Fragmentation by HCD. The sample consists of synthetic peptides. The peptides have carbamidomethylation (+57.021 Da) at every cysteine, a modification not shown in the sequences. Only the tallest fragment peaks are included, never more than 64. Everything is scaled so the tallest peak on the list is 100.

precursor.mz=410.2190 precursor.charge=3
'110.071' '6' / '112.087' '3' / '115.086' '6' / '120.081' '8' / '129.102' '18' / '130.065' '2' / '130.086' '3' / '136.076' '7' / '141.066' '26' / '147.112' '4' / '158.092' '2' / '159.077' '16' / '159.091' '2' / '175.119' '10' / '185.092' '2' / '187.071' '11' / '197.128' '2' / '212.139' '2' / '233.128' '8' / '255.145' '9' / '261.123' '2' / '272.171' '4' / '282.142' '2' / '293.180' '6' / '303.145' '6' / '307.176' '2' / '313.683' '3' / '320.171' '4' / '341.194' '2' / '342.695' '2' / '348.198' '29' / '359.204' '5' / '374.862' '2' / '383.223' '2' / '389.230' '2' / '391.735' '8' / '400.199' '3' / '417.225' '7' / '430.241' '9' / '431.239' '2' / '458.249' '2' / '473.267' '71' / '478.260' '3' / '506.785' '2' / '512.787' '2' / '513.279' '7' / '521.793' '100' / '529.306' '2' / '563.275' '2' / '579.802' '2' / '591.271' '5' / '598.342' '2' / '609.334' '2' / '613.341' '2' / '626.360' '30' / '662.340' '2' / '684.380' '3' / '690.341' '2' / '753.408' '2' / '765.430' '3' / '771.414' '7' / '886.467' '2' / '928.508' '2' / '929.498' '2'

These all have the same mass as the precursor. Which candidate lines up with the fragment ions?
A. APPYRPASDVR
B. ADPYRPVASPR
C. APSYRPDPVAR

B

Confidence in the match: 99%
Peak identities: 521.793 is y9^2+; 473.267 is y8^2+; 626.360 is y6; 348.198 is y9^3+; 159.077 is a2; 187.071 is b2; 175.119 is y1; 430.241 is y4; 255.145 is y2-NH3; 391.735 is y7^2+; 233.128 is int. PY-CO; 136.076 is Y immonium; 513.279 is y9-NH3^2+; 417.225 is int. PYR; 359.204 is y3; 272.171 is y2; 320.171 is int. YR; 765.430 is y7-NH3; 684.380 is int. PYRPVA; 313.683 is y6^2+; 112.087 is R-NH3 immonium; 529.306 is y5; 383.223 is y7-NH3^2+; 158.092 is y1-NH3; 928.508 is y8-NH3; 613.341 is int. PYRPV; 261.123 is int. PY; 185.092 is int. SP; 341.194 is y3-H2O; 197.128 is int. PV; 512.787 is y9-H2O^2+; 609.334 is y6-NH3